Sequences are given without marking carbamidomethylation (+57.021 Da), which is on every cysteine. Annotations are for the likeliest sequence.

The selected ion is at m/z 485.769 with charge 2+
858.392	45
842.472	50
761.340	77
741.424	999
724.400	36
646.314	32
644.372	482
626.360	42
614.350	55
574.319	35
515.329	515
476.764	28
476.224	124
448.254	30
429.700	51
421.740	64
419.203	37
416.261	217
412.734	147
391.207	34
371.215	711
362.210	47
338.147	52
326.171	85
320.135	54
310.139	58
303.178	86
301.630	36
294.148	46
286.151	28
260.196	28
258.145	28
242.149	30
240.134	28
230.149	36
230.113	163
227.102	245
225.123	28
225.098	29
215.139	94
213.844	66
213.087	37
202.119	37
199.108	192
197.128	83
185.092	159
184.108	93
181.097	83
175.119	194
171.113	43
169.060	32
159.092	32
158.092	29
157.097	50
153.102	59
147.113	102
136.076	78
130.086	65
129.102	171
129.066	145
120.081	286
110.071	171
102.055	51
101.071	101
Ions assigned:
y1	175.119
y2	303.178
y3	416.261
y4	515.329
y5	644.372
y6	741.424
y6^2+	371.215
y7	842.472
y7^2+	421.740
b2	129.066
b3	230.113
y1-NH3	158.092
y2-NH3	286.151
y5-H2O	626.360
y6-NH3	724.400
y6-H2O^2+	362.210
y7-H2O^2+	412.734
y8-H2O^2+	448.254
a2	101.071
a3	202.119
precursor-H2O^2+	476.764
int TP-CO	171.113
int TP-H2O	181.097
int TP	199.108
int PE	227.102
int LQ	242.149
int PEV	326.171
imm(E)	102.055
Suggested sequence: GATPEVLQR - near certain, 99%
Mods: none
Molecular formula: C41H71N13O14
Precursor neutral mass: 969.523 Da
Order not shown by the fragments: G1-A2

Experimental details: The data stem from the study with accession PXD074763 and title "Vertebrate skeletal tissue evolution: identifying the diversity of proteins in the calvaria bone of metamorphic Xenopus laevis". The material is from Xenopus laevis. Conditions of this sample: material: calvaria bone (frontoparietal); time: stage NF60 (metamorphic tadpole). Digestion of the proteins employed trypsin. The peptide ions were fragmented by HCD; the mass spectrometer was Q Exactive HF-X.